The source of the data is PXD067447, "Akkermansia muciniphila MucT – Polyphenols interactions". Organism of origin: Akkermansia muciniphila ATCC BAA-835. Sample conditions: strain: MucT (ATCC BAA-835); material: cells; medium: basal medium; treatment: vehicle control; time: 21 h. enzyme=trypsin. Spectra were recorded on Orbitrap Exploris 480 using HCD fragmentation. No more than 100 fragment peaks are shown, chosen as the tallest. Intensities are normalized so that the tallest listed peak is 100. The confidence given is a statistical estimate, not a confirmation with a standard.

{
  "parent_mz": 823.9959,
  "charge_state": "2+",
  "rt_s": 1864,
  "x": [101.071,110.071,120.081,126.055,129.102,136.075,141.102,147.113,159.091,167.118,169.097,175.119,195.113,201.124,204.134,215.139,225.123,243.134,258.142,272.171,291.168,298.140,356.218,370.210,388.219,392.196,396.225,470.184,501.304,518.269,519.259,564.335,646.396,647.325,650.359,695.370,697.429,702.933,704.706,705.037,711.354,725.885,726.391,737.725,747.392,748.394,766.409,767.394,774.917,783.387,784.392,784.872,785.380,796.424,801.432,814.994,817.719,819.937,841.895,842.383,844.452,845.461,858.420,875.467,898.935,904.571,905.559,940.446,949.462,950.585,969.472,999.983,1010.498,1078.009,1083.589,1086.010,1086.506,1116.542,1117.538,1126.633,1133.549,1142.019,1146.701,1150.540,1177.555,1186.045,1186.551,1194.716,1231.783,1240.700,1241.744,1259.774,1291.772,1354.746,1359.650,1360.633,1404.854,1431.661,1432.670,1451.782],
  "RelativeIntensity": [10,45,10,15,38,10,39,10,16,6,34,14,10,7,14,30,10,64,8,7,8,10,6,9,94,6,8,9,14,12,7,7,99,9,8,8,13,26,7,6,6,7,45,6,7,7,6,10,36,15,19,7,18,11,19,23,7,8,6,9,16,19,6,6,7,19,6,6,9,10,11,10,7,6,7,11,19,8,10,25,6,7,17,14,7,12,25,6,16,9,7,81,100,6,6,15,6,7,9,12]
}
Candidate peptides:
- EIIPVERIPVLPSGK [firm, 99%]
Modified residues: none
Chemical formula: C76H131N19O21
Precursor error: +0.3 ppm
Explained intensity: 42%
Bonds covered: 9 of 14
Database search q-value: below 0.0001
Protein match: AMP-dependent synthetase and ligase (Amuc_1720, B2UMI2)
Organism: Akkermansia muciniphila
Precursor neutral mass: 1645.977 Da
Order not fixed by the main ion series: E1-I2, V5-I8, P9-V10
Fragment matches: 129.102 y1-18, 147.113 y1, 204.134 y2, 215.139 a2, 225.123 b2-18, 243.134 b2, 291.168 y3, 356.218 b3, 370.210 y4-18, 388.219 y4, 501.304 y5, 646.396 y12^2+, 697.429 y7, 702.933 y13^2+, 814.994 p-18^2+, 1146.701 b10, 1194.716 y11, 1231.783 a11, 1259.774 b11, 1291.772 y12, 1404.854 y13